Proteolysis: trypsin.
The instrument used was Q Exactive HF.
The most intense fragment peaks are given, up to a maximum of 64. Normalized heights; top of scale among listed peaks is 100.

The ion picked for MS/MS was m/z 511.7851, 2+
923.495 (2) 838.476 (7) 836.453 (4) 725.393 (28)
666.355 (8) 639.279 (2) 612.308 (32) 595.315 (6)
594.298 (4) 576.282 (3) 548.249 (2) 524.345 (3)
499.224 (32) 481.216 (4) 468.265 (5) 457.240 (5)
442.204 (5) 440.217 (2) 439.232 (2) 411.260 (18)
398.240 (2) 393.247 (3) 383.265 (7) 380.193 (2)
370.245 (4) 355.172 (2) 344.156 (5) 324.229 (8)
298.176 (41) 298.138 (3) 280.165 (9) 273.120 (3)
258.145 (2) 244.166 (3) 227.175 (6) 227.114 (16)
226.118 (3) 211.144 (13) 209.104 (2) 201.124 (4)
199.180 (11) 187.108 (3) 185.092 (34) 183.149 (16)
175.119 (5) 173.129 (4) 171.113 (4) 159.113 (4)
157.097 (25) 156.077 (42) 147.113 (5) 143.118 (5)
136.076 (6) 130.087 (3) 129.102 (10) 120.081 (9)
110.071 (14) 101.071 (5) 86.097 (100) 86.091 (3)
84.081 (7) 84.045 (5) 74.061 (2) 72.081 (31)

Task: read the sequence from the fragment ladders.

Neutral precursor mass: 1021.556 Da, from m/z 511.7851 at charge 2+.

y series read C-terminus first; origin at water plus a proton (19.018):
y1 156.077: +137.059 = H
y2 227.114: +71.037 = A
y3 355.172: +128.058 = Q
y4 442.204: +87.032 = S
y5 499.224: +57.020 = G
y6 612.308: +113.084 = L/I
y7 725.393: +113.085 = L/I
y8 838.476: +113.083 = L/I
Gap between the last y ion and the whole peptide (MH+): 184.09 = a gap, perhaps P + S

We read the b series from the N-terminus, starting from a proton (1.007):
b2 185.092: +184.085 = a gap, perhaps P + S
b3 298.176: +113.084 = L/I
b4 411.260: +113.084 = L/I
b5 524.345: +113.085 = L/I

So far the sequence reads (184.085 Da)LLLGSQAH, with masses in place of the unread parts. Mass does not tell L from I, so L stands for either.

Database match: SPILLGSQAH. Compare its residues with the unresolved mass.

184.085 = SP (calculated 184.085)
Whole peptide: calculated 1021.556 Da, measured 1021.556.

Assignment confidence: 0.99
Assigned peaks: {"immonium L/I": 86.10, "y1+": 156.08, "b3+": 298.18, "b2+": 185.09, "y5+": 499.22, "y6+": 612.31, "y7+": 725.39, "a2+": 157.10, "b4+": 411.26, "y2+": 227.11, "internal PI-CO": 183.15, "immonium H": 110.07, "internal PI": 211.14, "internal IL-CO": 199.18, "b3-H2O+": 280.17, "internal PIL": 324.23, "a4+": 383.27, "y8+": 838.48, "internal IL": 227.18, "y9++": 468.27, "internal GSQA": 344.16, "immonium Q": 101.07, "internal LG-CO": 143.12, "y4+": 442.20, "immonium Q-NH3": 84.05, "y5-H2O+": 481.22, "internal LG": 171.11, "y6-H2O+": 594.30, "internal GSQ": 273.12, "b5+": 524.35, "b4-H2O+": 393.25, "y3+": 355.17, "internal LGS": 258.15, "y2-H2O+": 209.10}